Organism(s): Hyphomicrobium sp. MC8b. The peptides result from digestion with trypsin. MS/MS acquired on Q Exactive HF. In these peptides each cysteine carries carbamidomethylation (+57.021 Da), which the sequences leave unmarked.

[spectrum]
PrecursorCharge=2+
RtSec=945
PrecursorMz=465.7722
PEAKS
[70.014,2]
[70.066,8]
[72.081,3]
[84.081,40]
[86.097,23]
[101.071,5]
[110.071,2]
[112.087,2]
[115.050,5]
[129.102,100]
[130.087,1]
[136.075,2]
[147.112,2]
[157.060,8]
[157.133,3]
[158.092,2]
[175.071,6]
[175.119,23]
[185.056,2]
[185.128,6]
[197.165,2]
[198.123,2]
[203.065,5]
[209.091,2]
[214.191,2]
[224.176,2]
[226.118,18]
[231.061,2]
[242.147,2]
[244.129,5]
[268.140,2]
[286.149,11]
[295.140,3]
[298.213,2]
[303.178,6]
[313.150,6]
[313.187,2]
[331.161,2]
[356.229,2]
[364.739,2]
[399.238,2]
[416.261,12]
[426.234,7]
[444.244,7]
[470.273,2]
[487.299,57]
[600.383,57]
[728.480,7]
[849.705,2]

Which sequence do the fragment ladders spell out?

The precursor m/z of 465.7722 at charge 2+ translates to a neutral mass of 929.530 Da.

The y ladder begins at 19.018 (water plus a proton) and is read from the C-terminus:
y1 175.119: +156.101 = R
y2 303.178: +128.059 = Q
y3 416.261: +113.083 = L/I
y4 487.299: +71.038 = A
y5 600.383: +113.084 = L/I
y6 728.480: +128.097 = K
MH+ minus the last y ion: 202.06 = a gap, perhaps D + S

b series, N-terminal end first, starting from the mass of a proton (1.007):
b2 203.065: +202.058 = a gap, perhaps A + M, or D + S
b3 331.161: +128.096 = K
b4 444.244: +113.083 = L/I

These singly charged ions give only part of the sequence: {202.058}KLALQR. Mass does not tell L from I, so L stands for either.

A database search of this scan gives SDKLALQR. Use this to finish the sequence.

- SD: calculated 202.059, observed 202.058
Its calculated mass is 929.529 Da, and the precursor gives 929.530.

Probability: 99%
Fragment ions:
175.119 → y1
303.178 → y2
416.261 → y3
487.299 → y4
600.383 → y5
728.480 → y6
364.739 → y6^2
203.065 → b2
331.161 → b3
444.244 → b4
158.092 → y1-NH3
286.149 → y2-NH3
399.238 → y3-NH3
470.273 → y4-NH3
356.229 → y6-NH3^2
185.056 → b2-H2O
313.150 → b3-H2O
426.234 → b4-H2O
175.071 → a2
157.133 → int LA-CO
185.128 → int LA
244.129 → int DK
298.213 → int LAL
313.187 → int ALQ
84.081 → imm. K-NH3
86.097 → imm. L/I
101.071 → imm. Q
112.087 → imm. R-NH3